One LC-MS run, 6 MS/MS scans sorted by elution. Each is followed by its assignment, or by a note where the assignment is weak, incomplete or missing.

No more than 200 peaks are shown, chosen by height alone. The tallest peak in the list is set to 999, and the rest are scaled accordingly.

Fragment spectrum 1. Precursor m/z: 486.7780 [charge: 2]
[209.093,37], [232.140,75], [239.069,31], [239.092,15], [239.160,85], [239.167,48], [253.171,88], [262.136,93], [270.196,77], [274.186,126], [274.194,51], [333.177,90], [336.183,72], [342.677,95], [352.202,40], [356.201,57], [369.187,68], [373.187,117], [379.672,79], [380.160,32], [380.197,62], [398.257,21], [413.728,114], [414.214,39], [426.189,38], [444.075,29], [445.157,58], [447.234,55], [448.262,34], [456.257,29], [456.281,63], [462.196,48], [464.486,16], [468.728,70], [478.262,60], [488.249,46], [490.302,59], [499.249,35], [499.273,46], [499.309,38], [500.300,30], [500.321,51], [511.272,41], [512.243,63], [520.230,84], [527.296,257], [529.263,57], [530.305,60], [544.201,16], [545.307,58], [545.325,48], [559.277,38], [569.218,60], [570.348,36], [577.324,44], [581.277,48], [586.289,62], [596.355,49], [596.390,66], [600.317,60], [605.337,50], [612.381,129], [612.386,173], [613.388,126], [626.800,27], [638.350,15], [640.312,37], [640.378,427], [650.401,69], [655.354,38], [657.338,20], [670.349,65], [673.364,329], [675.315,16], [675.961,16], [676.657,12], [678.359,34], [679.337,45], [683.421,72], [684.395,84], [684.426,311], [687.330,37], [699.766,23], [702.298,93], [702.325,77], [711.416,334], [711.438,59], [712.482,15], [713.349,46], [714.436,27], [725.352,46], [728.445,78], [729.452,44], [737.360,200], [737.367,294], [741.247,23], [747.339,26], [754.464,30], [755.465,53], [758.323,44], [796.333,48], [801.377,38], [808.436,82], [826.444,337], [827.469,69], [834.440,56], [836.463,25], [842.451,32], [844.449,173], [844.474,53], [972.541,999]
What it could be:
  LRQELADK [95%]
Monoisotopic mass: 971.5400 Da | Bonds covered: 6 of 7 | Neutral mass: 971.541 Da | Order taken from the database: L1-R2
Fragment assignments:
y2: 262.136
y3: 333.177
b2: 270.196
b3: 398.257
b4: 527.296
b5: 640.378
b6: 711.416
b7: 826.444
b7(2+): 413.728
y7-17: 842.451
b2-17: 253.171
b7-18: 808.436
a5: 612.386
a6: 683.421
precursor-17(2+): 478.262
int(RQE): 414.214
a5 isotope: 613.388

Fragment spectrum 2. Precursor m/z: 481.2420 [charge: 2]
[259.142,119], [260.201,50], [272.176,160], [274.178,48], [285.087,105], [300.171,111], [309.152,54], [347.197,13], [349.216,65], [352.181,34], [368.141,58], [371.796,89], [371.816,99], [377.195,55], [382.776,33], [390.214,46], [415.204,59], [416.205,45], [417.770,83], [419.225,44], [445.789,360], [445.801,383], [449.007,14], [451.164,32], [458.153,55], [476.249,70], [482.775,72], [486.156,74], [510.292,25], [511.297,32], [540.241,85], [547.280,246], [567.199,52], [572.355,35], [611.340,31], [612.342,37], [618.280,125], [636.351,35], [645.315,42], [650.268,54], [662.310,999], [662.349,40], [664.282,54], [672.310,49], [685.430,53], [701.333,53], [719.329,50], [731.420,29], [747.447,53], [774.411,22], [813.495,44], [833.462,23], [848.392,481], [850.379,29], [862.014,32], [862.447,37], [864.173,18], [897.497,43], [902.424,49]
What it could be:
  LWDAETAR [99%]
Monoisotopic mass: 960.4665 Da | Bonds covered: 5 of 7 | Neutral mass: 960.469 Da | Order taken from the database: T6-R8
Fragment assignments:
y3: 347.197
y4: 476.249
y5: 547.280
y6: 662.310
y7: 848.392
b2: 300.171
b3: 415.204
a2: 272.176

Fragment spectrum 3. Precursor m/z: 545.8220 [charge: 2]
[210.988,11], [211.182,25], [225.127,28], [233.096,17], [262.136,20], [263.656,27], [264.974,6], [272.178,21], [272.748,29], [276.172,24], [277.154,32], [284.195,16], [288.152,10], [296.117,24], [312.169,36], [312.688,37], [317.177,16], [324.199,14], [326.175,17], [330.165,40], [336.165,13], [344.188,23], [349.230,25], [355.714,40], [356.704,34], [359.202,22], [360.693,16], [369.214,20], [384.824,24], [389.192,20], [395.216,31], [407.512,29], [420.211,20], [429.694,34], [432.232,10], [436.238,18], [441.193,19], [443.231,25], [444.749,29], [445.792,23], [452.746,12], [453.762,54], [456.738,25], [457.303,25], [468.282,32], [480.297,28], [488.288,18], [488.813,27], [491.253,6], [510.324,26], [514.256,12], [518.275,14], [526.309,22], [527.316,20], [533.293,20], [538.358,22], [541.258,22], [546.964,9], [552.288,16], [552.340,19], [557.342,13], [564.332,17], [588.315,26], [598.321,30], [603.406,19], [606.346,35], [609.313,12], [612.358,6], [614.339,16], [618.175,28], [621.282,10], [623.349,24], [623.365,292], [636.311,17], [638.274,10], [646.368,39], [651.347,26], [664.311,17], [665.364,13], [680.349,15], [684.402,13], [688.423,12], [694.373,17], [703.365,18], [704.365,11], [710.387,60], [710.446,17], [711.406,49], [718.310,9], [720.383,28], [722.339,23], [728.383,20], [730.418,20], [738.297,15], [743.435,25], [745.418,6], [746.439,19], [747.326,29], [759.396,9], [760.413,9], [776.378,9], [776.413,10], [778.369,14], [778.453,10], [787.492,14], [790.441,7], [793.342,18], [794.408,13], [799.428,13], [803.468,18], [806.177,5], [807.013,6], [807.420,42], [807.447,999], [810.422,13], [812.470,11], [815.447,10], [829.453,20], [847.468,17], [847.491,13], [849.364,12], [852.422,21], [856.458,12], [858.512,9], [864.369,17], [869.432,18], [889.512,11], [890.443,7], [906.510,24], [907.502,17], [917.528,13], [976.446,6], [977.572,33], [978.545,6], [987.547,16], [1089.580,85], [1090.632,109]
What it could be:
  LVARDTIFR [40%]
  anything else [60%]
Neutral mass: 1089.629 Da
Fragment assignments:
y5: 651.347
y5(2+): 326.175
y6: 807.447
y8: 977.572
b3: 284.195
y5-18(2+): 317.177
y6-18(2+): 395.216
precursor: 1090.632
int(DTI): 330.165

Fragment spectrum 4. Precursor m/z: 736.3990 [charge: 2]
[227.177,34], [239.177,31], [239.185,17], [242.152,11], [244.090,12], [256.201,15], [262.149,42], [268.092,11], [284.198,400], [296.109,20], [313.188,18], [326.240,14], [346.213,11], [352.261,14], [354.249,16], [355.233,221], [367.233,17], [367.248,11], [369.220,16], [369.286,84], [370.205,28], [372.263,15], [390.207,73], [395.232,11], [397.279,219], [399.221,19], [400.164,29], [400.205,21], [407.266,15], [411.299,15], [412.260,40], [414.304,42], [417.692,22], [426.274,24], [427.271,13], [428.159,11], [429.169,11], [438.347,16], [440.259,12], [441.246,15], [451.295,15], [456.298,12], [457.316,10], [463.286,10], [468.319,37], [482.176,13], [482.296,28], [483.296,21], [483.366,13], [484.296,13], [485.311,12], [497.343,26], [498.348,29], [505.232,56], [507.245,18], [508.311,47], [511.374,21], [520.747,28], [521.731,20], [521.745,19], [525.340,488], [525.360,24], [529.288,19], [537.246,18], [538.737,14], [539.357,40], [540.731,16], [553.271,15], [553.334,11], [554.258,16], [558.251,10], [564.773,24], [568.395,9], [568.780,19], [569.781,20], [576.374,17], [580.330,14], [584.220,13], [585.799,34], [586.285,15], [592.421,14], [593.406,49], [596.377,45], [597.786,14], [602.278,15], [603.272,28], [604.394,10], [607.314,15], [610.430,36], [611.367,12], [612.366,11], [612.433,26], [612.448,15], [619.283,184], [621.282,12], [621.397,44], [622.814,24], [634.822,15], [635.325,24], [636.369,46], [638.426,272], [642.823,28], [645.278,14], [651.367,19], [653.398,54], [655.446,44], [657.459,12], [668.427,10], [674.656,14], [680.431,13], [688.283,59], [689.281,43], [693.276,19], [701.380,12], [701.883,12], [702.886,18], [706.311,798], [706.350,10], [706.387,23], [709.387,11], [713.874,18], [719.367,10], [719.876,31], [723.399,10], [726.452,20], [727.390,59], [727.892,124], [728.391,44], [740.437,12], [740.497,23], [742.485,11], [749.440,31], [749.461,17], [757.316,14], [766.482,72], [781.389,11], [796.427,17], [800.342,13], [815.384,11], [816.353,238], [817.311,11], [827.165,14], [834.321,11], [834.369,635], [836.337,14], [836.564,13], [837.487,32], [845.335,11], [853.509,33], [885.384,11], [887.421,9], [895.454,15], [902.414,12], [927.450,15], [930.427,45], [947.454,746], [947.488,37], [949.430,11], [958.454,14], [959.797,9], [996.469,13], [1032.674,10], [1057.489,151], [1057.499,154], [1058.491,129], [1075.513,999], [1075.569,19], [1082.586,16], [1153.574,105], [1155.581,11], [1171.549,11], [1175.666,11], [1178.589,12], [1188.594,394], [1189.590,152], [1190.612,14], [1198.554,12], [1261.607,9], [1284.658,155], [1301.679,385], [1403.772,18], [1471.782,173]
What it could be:
  AVLLQLQSNDQSR [99%]
Monoisotopic mass: 1470.7791 Da | Bonds covered: 10 of 12 | Neutral mass: 1470.783 Da | Order taken from the database: A1-V2, S12-R13
Fragment assignments:
y2: 262.149
y3: 390.207
y4: 505.232
y5: 619.283
y6: 706.311
y7: 834.369
y7(2+): 417.692
y8: 947.454
y9: 1075.513
y10: 1188.594
y11: 1301.679
b3: 284.198
b4: 397.279
b5: 525.340
b6: 638.426
b7: 766.482
b8: 853.509
b10: 1082.586
y7-18: 816.353
y8-17: 930.427
y9-18: 1057.499
y10-18(2+): 585.799
y10-17(2+): 586.285
y11-17: 1284.658
y11-17(2+): 642.823
b5-17: 508.311
b6-17: 621.397
b7-17: 749.461
a3: 256.201
a4: 369.286
a5: 497.343
a6: 610.430
precursor-18(2+): 727.390
precursor-17(2+): 727.892
precursor: 1471.782
int(LL): 227.177
int(LQ): 242.152
int(DQ): 244.090
int(LLQ): 355.233
int(LLQL): 468.319
int(LQLQ): 483.296
int(LQLQ) isotope: 484.296
precursor-17(2+) isotope: 728.391
y10 isotope: 1189.590

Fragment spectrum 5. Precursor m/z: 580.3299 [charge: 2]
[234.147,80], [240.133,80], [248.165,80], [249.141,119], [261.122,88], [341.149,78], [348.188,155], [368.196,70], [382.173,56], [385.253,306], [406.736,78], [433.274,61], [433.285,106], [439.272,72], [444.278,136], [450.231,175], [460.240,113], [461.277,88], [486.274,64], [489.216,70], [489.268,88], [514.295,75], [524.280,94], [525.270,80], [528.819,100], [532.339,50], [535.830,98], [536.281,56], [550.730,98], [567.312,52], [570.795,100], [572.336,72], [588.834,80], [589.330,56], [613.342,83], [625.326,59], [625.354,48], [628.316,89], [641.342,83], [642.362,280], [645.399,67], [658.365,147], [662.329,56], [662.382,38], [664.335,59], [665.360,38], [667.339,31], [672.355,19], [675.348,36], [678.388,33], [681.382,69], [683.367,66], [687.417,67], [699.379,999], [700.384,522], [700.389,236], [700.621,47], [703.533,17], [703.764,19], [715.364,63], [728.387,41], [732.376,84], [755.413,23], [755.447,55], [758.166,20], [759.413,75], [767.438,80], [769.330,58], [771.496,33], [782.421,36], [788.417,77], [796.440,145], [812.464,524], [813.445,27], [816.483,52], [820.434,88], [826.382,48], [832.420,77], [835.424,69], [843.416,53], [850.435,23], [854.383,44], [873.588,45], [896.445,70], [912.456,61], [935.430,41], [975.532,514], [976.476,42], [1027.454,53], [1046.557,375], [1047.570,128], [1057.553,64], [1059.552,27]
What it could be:
  IAYLGQELPR [99%]
Monoisotopic mass: 1158.6397 Da | Bonds covered: 7 of 9 | Neutral mass: 1158.645 Da | Order taken from the database: L8-R10
Fragment assignments:
y3: 385.253
y4: 514.295
y5: 642.362
y6: 699.379
y7: 812.464
y7(2+): 406.736
y8: 975.532
y9: 1046.557
b3: 348.188
b4: 461.277
y5-17: 625.326
y6-18: 681.382
a4: 433.285
y6 isotope: 700.384

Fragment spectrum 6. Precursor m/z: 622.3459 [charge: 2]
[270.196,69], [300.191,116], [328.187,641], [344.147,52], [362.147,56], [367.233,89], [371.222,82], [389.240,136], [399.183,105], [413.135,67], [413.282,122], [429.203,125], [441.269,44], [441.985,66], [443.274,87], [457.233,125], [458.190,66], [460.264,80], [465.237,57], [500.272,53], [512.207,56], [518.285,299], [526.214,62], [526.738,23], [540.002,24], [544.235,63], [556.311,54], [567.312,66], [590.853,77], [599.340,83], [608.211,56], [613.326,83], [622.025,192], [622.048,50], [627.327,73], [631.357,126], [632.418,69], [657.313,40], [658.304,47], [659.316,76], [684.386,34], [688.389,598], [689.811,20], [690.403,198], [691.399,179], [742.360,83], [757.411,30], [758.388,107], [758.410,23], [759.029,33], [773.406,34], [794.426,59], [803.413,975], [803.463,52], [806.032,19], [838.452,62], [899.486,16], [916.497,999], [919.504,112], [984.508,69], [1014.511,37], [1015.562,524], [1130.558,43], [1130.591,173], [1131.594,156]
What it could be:
  LDVLDGLEEIK [99%]
Monoisotopic mass: 1242.6707 Da | Bonds covered: 8 of 10 | Neutral mass: 1242.677 Da | Order taken from the database: E9-K11
Fragment assignments:
y3: 389.240
y4: 518.285
y5: 631.357
y6: 688.389
y7: 803.413
y8: 916.497
y9: 1015.562
y10: 1130.591
b3: 328.187
b4: 441.269
b6: 613.326
y3-18: 371.222
y4-18: 500.272
y8-17: 899.486
a3: 300.191
y10 isotope: 1131.594

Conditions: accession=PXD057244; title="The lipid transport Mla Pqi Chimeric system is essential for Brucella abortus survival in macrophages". The biological source of the sample is Brucella abortus. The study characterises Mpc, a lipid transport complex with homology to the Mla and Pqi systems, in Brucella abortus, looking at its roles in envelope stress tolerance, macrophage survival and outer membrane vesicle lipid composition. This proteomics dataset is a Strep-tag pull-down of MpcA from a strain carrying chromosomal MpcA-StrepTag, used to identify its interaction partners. Digest: trypsin. Measured on timsTOF Pro.